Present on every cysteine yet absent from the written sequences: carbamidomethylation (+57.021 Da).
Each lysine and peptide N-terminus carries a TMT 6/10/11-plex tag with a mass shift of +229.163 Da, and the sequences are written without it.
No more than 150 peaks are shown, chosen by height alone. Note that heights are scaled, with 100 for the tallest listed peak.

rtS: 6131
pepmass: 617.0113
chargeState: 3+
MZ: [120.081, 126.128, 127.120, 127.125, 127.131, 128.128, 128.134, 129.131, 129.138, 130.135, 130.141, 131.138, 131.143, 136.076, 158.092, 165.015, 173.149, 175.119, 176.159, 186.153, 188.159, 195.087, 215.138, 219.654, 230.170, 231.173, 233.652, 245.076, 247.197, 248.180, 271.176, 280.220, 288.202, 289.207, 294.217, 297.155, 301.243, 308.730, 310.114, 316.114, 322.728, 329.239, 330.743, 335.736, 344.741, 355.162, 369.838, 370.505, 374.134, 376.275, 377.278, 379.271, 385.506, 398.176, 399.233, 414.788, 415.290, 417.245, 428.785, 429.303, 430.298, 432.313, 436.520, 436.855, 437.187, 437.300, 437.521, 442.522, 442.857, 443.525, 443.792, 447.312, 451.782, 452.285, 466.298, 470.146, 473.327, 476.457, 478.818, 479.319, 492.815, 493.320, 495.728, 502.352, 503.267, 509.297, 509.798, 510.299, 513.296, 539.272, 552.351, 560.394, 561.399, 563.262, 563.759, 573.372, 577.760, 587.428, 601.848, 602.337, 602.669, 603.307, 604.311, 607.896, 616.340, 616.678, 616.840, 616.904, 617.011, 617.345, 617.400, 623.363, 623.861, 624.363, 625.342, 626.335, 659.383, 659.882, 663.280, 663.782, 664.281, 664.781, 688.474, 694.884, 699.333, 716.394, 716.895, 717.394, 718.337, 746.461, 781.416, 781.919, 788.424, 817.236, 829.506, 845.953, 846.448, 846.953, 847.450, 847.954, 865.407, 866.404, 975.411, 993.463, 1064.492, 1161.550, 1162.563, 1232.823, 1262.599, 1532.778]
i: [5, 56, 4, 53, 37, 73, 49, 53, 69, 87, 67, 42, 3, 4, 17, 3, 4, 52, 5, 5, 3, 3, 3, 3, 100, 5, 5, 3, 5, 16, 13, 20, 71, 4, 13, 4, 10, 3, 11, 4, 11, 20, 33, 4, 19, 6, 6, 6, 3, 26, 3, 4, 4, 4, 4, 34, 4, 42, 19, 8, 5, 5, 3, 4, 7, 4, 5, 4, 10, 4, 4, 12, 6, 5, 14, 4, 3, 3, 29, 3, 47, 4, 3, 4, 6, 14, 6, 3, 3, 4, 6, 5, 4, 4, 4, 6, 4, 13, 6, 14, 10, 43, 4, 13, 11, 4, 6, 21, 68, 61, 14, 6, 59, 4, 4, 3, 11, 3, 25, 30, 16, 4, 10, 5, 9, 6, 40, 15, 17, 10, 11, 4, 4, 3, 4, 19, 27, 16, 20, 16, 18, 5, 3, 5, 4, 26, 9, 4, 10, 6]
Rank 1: KTPAQFDADELR
ID confidence: almost certain
Calculated mass: 1848.0147 Da
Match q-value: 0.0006
Source protein: Annexin A1 (ANXA1, P04083)
Protein's organism: Homo sapiens
Matched peaks:
- immonium F, 120.081
- tag reporter, 126.128
- tag reporter, 127.120
- tag reporter, 127.125
- tag reporter, 127.131
- tag reporter, 128.128
- tag reporter, 128.134
- tag reporter, 129.131
- tag reporter, 129.138
- tag reporter, 130.135
- tag reporter, 130.141
- tag reporter, 131.138
- tag reporter, 131.143
- y1-NH3, 158.092
- y1, 175.119
- tag ion, 230.170
- tag ion isotope, 231.173
- int. DE, 245.076
- y2-NH3, 271.176
- y2, 288.202
- y2 isotope, 289.207
- b1++, 294.217
- int. PAQ, 297.155
- int. ADE, 316.114
- b2-H2O++, 335.736
- b2++, 344.741
- y3-H2O, 399.233
- y3, 417.245
- b4++, 428.785
- b5++, 492.815
- b5++ isotope, 493.320
- b1, 587.428
- y5, 603.307
- y5 isotope, 604.311
- precursor+++, 617.011
- precursor+++ isotope, 617.345
- b7++, 623.861
- b7++ isotope, 624.363
- b8++, 659.383
- b8++ isotope, 659.882
- b2, 688.474
- b9++, 716.895
- b9++ isotope, 717.394
- y6, 718.337
- b10++, 781.416
- b10++ isotope, 781.919
- y7, 865.407
- y7 isotope, 866.404
- y8, 993.463
- y9, 1064.492
- y10, 1161.550
- y10 isotope, 1162.563
- y11, 1262.599

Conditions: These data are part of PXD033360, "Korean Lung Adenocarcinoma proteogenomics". The specimen is from Homo sapiens. The peptides result from digestion with trypsin. Precursors were fragmented using HCD; instrument: Q Exactive.